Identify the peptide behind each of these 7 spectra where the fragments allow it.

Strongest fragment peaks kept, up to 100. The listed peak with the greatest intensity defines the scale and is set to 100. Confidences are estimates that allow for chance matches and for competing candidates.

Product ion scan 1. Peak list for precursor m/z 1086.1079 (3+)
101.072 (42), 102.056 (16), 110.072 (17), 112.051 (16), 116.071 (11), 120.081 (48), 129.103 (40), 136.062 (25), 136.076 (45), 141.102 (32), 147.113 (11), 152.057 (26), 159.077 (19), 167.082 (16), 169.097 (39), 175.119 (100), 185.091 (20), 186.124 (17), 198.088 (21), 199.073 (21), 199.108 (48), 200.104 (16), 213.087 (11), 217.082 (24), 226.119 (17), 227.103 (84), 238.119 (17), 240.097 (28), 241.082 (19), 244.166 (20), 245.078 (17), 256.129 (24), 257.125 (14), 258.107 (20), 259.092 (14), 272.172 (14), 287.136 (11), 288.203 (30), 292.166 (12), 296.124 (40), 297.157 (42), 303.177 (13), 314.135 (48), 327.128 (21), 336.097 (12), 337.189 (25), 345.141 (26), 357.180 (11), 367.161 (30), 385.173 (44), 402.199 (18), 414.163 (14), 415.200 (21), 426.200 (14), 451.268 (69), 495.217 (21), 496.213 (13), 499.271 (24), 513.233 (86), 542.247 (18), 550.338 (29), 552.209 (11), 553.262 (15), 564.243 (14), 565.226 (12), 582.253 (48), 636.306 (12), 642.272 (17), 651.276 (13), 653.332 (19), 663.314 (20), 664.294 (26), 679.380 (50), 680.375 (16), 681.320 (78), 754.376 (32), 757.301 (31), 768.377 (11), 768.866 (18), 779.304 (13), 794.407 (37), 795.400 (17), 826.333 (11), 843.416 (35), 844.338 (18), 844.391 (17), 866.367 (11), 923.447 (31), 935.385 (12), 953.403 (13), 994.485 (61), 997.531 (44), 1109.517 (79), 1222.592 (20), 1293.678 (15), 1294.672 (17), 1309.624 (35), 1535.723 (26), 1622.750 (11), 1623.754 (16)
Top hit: unidentified

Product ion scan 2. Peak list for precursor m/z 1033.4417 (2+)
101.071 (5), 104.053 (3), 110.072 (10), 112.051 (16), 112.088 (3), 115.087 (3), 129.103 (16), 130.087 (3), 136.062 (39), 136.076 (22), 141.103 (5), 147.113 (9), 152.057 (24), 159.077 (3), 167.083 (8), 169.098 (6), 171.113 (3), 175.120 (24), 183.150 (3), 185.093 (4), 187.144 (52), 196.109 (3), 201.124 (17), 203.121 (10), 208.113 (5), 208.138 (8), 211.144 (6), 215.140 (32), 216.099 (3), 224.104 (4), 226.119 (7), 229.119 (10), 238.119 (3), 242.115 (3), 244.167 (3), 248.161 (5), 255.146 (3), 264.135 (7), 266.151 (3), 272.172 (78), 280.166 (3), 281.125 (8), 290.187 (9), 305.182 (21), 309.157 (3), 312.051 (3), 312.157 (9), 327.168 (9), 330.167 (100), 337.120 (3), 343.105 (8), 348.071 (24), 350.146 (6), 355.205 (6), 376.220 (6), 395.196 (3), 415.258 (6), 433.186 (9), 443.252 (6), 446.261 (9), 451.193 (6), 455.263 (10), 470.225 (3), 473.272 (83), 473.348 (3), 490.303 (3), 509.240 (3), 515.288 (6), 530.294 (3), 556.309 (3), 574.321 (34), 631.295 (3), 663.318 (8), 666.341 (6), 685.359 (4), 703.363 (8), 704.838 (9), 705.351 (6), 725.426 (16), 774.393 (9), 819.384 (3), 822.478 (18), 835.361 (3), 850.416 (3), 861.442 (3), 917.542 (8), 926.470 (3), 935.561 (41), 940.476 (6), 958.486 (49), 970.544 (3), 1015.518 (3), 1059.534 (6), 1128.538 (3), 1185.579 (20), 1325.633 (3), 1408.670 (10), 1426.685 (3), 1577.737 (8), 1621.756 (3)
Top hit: none found

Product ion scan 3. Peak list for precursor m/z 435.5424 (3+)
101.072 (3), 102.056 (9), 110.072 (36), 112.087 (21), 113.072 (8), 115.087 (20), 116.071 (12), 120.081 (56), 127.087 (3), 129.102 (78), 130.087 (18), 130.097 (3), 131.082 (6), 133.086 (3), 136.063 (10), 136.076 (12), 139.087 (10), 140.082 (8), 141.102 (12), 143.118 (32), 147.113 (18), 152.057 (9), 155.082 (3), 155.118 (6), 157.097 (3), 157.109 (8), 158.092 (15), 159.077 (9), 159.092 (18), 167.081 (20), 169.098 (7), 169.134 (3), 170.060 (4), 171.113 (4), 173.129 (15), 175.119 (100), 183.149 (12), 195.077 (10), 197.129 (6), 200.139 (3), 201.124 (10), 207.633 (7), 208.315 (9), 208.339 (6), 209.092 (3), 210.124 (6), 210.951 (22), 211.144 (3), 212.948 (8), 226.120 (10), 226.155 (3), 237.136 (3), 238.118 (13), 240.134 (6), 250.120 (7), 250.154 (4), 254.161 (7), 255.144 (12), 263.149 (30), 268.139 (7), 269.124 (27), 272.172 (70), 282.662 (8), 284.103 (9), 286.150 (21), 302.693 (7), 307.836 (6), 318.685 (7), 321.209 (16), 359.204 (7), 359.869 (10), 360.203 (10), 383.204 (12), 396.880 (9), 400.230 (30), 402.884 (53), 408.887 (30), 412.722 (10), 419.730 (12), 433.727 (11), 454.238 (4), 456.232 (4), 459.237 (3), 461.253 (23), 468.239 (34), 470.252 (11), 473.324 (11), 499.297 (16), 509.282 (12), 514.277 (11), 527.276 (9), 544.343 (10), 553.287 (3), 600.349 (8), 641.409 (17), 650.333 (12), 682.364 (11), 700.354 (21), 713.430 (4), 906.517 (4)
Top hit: ERPPRTES[+79.9663]PR
Match probability: 0.90
Other candidates: ERPPRT[+79.9663]ESPR - 0.05
Precursor mass error: +1.5 ppm
Annotation under the best match: {"102.056": "a1", "112.087": "imm R-NH3", "157.109": "y1-H2O", "158.092": "y1-NH3", "175.119": "y1", "254.161": "y2-H2O", "255.144": "y2-NH3", "268.139": "b2-H2O", "269.124": "b2-NH3", "272.172": "y2", "286.150": "b2", "318.685": "b5^2", "360.203": "b6-H2O^2", "383.204": "b3", "402.884": "precursor-H3PO4^3", "412.722": "y7-H3PO4^2", "433.727": "b7^2", "461.253": "y8-H3PO4^2", "468.239": "b8-H3PO4^2"}

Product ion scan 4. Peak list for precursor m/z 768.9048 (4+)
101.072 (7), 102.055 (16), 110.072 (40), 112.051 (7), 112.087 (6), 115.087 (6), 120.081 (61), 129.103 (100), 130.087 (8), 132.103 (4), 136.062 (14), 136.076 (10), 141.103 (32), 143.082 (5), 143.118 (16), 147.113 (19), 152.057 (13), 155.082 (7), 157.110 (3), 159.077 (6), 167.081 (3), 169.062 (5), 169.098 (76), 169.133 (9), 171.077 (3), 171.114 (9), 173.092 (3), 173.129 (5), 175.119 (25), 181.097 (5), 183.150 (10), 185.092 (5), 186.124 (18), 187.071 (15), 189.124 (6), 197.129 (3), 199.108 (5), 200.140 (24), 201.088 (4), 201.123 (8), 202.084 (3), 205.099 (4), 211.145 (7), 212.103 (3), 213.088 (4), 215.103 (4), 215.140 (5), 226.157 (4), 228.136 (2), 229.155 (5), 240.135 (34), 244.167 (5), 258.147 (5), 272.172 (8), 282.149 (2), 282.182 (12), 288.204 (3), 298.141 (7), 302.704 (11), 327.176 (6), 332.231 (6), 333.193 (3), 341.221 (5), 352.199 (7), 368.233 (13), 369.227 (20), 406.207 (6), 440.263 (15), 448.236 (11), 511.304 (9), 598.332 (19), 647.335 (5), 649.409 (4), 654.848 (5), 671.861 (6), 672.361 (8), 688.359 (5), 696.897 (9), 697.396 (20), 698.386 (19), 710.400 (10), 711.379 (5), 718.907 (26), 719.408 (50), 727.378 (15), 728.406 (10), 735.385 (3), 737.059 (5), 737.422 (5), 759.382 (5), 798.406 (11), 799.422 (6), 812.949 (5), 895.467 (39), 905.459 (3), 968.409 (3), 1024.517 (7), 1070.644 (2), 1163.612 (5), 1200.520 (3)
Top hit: not identified

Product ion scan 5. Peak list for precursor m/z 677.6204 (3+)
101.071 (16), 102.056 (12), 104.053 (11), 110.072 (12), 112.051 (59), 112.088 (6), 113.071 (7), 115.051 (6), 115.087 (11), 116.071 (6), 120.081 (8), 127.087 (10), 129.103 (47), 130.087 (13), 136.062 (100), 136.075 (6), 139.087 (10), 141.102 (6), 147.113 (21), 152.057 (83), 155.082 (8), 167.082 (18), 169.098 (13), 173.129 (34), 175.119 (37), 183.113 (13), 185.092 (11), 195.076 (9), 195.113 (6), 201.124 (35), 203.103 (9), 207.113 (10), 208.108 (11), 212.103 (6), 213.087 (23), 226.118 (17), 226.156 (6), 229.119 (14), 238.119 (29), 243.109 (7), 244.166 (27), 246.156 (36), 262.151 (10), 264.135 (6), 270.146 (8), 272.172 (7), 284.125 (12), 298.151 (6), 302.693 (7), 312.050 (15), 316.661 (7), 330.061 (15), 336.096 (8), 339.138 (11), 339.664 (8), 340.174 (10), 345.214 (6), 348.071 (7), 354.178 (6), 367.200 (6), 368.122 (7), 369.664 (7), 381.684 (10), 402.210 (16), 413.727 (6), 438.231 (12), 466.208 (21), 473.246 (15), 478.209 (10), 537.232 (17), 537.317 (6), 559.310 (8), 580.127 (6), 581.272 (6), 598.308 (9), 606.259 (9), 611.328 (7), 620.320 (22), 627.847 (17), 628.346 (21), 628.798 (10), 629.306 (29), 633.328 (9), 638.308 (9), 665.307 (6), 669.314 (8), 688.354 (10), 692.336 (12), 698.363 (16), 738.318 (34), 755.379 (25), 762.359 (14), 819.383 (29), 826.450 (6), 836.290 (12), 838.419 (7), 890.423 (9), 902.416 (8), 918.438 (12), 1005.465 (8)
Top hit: SIS[+79.9663]PAVGMGGQM[+15.9949]GPQAGM[+15.9949]SR
Match probability: 0.60
Other candidates: SIS[+79.9663]PAVGM[+15.9949]GGQMGPQAGM[+15.9949]SR - 0.35
Annotation under the best match: {"101.071": "imm Q", "104.053": "imm M", "112.088": "imm R-NH3", "173.129": "a2", "175.119": "y1", "183.113": "b2-H2O", "201.124": "b2", "262.151": "y2", "270.146": "b3-H3PO4", "367.200": "b4-H3PO4", "368.122": "b3", "381.684": "y7^2", "402.210": "y4-CH4SO", "438.231": "b5-H3PO4", "466.208": "y4", "473.246": "y5-CH4SO", "665.307": "y6", "698.363": "y7-CH4SO", "755.379": "y8-CH4SO", "762.359": "y7", "819.383": "y8", "902.416": "y9-CH4SO"}

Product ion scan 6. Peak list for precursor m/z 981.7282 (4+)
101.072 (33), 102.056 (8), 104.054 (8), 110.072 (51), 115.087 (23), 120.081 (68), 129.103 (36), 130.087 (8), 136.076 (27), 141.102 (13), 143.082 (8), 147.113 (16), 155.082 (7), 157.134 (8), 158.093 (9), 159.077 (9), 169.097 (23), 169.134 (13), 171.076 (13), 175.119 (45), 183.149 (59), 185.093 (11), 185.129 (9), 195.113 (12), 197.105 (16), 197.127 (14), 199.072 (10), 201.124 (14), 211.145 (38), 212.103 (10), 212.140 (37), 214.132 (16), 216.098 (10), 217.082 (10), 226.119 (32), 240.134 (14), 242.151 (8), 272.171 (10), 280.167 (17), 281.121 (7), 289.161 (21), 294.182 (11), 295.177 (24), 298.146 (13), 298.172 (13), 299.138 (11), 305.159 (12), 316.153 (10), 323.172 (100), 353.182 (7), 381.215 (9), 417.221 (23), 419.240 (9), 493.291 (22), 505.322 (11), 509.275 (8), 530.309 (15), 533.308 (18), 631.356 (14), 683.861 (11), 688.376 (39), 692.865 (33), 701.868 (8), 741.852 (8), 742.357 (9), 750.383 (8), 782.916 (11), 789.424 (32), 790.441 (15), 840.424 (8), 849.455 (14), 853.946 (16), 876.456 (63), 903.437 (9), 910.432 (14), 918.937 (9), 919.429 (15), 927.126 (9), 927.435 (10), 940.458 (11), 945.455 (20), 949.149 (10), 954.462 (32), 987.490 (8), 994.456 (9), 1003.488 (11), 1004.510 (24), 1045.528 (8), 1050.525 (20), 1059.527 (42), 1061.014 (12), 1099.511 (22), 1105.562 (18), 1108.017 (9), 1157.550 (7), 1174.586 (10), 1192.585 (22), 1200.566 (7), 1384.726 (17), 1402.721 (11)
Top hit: no reliable match

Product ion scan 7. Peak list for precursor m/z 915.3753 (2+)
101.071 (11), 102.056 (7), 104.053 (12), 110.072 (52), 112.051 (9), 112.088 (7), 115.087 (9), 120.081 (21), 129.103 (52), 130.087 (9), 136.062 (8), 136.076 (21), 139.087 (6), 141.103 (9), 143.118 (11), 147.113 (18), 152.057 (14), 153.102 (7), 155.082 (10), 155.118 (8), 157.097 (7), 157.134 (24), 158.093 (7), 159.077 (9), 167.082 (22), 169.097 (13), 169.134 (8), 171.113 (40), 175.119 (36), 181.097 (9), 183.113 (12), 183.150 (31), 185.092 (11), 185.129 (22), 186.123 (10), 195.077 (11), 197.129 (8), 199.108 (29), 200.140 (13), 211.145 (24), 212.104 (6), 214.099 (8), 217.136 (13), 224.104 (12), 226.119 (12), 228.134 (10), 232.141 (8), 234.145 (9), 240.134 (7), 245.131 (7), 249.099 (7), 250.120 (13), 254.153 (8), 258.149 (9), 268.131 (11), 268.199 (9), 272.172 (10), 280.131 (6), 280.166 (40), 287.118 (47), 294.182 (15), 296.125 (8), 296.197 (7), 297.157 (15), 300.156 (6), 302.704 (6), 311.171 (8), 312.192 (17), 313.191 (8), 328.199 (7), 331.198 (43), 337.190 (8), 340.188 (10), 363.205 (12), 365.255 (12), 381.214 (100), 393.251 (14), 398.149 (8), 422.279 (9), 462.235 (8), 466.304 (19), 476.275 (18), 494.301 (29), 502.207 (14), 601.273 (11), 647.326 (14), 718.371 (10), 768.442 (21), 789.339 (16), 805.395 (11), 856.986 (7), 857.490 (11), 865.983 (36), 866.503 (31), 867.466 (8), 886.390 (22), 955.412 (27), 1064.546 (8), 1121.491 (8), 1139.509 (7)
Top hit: unknown

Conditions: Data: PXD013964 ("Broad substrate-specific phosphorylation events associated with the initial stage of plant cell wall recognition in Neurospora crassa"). The biological material was derived from Neurospora crassa. The instrument was Q Exactive.